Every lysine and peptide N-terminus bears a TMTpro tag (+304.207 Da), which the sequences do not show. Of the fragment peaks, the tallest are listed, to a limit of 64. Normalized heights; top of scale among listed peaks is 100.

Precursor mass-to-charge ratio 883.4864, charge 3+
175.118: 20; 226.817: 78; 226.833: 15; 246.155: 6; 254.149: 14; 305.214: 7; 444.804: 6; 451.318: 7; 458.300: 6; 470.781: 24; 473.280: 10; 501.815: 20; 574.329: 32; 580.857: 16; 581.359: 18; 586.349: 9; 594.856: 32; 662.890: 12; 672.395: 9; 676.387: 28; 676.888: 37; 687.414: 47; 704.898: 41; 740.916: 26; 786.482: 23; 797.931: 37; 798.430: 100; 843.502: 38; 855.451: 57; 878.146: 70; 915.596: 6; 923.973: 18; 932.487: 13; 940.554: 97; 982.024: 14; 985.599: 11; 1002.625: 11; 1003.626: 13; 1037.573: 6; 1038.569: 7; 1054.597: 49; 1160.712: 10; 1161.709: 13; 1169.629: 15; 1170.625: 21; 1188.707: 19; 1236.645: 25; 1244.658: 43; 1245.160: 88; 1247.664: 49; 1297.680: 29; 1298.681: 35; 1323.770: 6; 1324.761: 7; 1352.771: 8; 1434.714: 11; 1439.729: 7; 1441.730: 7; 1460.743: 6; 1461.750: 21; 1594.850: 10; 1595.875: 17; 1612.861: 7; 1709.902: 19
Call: VREILSWYGADNPGVLTNLAR 99%
Formula: C113[13C]7H191N31[15N]2O34
Monoisotopic mass: 2647.4407 Da
Explained intensity: 52%
Backbone bonds with an ion: 16 of 20
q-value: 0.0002
Precursor neutral mass: 2647.437 Da
Order taken from the database: V1-I4, N18-L19
Fragment ions:
175.118  y(1)+
246.155  y(2)+
473.280  y(4)+
574.329  y(5)+
687.414  y(6)+
786.482  y(7)+
843.502  y(8)+
940.554  y(9)+
470.781  y(9)++
1054.597  y(10)+
1169.629  y(11)+
1297.680  y(13)+
1460.743  y(14)+
923.973  y(17)++
915.596  b(5)+
458.300  b(5)++
1002.625  b(6)+
501.815  b(6)++
1188.707  b(7)+
594.856  b(7)++
676.387  b(8)++
704.898  b(9)++
1594.850  b(11)+
797.931  b(11)++
1037.573  y(10)-NH3+
672.395  b(3)-NH3+
985.599  b(6)-NH3+
1160.712  a(7)+
254.149  int PGV
305.214  tag ion
676.888  b(8)++ 13C
1003.626  b(6)+ 13C
1038.569  y(10)-NH3+ 13C
1161.709  a(7)+ 13C
1170.625  y(11)+ 13C
1298.681  y(13)+ 13C

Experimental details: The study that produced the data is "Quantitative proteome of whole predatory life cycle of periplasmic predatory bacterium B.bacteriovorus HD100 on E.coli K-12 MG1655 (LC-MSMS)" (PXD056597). Origin (species): Bdellovibrio bacteriovorus HD100. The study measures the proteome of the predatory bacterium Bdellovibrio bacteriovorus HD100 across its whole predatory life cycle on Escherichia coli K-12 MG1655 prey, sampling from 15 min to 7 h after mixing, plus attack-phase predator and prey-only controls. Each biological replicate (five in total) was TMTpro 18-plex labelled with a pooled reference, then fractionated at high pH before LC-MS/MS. Protease for the digest: trypsin. The instrument was Orbitrap Fusion Lumos.